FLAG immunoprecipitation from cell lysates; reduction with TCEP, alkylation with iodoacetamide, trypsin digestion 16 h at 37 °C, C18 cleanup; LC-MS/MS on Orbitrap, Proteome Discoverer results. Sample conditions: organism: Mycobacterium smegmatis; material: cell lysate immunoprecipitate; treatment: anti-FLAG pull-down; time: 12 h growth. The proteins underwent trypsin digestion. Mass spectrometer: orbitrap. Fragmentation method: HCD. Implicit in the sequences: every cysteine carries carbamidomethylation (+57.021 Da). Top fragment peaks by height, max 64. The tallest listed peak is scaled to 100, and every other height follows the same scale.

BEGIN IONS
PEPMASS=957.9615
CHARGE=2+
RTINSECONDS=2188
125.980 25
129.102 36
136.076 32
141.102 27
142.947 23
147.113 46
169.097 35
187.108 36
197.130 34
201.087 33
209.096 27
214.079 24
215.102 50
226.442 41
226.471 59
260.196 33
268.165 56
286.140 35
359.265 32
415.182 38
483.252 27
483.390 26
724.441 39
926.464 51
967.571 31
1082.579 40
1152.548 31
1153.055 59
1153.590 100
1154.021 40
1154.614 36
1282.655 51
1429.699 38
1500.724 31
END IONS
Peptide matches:
  DVAEAM[Oxidation]EADSGVHLDVLK	99%
Modified residues: oxidation on M6 | Theoretical neutral mass: 1913.9041 Da | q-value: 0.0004 | Neutral mass: 1913.908 Da | Residues whose order the peaks leave open: D1-V2, E7-A8, S10-V12, H13-D15
Peak identities: 147.113 is y1, 260.196 is y2, 359.265 is y3, 724.441 is y6, 967.571 is y9, 1082.579 is y10, 1282.655 is y12, 1429.699 is y13, 1500.724 is y14, 215.102 is b2, 286.140 is b3, 415.182 is b4, 129.102 is y1-H2O, 187.108 is a2